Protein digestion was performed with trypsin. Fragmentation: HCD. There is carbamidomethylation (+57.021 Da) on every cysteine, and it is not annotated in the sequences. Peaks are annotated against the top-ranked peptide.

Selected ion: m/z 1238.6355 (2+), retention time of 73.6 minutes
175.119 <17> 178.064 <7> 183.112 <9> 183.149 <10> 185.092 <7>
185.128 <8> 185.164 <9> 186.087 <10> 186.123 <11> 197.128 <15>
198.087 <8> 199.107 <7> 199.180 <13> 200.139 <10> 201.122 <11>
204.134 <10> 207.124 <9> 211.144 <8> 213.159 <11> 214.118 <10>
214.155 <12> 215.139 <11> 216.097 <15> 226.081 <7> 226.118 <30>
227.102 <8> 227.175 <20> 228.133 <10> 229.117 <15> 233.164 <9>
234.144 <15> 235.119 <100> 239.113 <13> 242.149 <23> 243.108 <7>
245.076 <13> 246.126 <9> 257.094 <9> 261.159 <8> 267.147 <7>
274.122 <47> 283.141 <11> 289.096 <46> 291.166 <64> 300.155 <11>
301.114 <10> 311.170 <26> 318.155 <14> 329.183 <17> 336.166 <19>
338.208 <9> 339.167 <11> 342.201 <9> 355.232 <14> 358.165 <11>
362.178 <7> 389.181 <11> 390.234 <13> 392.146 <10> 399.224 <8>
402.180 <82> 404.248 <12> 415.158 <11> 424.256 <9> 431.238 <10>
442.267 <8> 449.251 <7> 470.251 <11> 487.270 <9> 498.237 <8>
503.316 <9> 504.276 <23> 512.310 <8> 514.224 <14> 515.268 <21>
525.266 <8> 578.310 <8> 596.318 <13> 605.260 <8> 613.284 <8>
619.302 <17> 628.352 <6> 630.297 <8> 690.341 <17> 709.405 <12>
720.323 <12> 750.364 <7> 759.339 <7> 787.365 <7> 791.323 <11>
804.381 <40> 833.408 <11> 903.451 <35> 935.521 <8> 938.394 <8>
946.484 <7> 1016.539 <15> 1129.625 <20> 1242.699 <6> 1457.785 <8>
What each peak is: 234.144 = y2+ +SK, 291.166 = y3+ +G, 390.234 = y4+ +V, 504.276 = y5+ +N, 619.302 = y6+ +D, 690.341 = y7+ +A, 804.381 = y8+ +N, 903.451 = y9+ +V, 1016.539 = y10+ +I, 1129.625 = y11+ +L, 1242.699 = y12+ +I, 1457.785 = y14+ +SQ, 274.122 = b2+ +LC, 402.180 = b3+ +Q, 515.268 = b4+ +L, 628.352 = b5+ +L, 787.365 = y8-NH3+, 498.237 = b4-NH3+, 246.126 = a2+, 487.270 = a4+, 301.114 = internal NAD, 311.170 = internal SQI-H2O, 329.183 = internal SQI, 342.201 = internal LLD, 355.232 = internal QLL, 392.146 = internal DEF, 415.158 = internal NADN, 442.267 = internal SQIL
Top candidate: LCQLLDEFSQILIVNADNVGSK
Estimated probability: 90%
Monoisotopic mass: 2475.2679 Da; Share of listed intensity explained: 39%; Backbone bonds with an ion: 16 of 21; Order taken from the database: L1-C2, D6-F8, S9-Q10, S21-K22